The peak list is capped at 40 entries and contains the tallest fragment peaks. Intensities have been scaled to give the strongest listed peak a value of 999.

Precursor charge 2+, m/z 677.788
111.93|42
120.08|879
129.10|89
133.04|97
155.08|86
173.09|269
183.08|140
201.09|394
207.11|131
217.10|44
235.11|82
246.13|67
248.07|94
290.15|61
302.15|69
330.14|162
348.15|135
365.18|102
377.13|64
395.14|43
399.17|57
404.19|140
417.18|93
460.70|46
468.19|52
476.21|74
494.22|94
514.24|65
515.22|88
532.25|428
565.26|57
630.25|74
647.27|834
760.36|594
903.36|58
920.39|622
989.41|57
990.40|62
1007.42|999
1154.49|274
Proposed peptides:
- EAFSC[Carbamidomethyl]IDQNRD (near certain, 99%)
Formula: C54H83N17O22S
Calculated monoisotopic mass: 1353.5619 Da
Matched intensity: 90%
Bonds covered: 8 of 10
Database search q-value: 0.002
Organism: Homo sapiens
Order not fixed by the main ion series: E1-A2, R10-D11
Peak labels: 290.15: y2, 404.19: y3, 532.25: y4, 647.27: y5, 760.36: y6, 920.39: y7, 460.70: y7++, 1007.42: y8, 1154.49: y9, 201.09: b2, 348.15: b3, 514.24: y4-H2O, 515.22: y4-NH3, 630.25: y5-NH3, 903.36: y7-NH3, 989.41: y8-H2O, 990.40: y8-NH3, 183.08: b2-H2O, 330.14: b3-H2O, 417.18: b4-H2O, 173.09: a2, 207.11: internal FS-CO, 217.10: internal FS-H2O, 235.11: internal FS, 248.07: internal SC[Carbamidomethyl], 377.13: internal FSC[Carbamidomethyl]-H2O, 395.14: internal FSC[Carbamidomethyl], 120.08: immonium F, 133.04: immonium C(cam)

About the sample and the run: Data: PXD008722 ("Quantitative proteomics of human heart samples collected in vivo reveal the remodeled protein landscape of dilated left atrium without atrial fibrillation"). The sample was prepared from Homo sapiens. Conditions of this sample: material: right atrium biopsy; clinical group: mitral valve regurgitation; fraction: 10. Proteolysis was carried out with trypsin. Mass spectrometer Q Exactive, fragmentation HCD.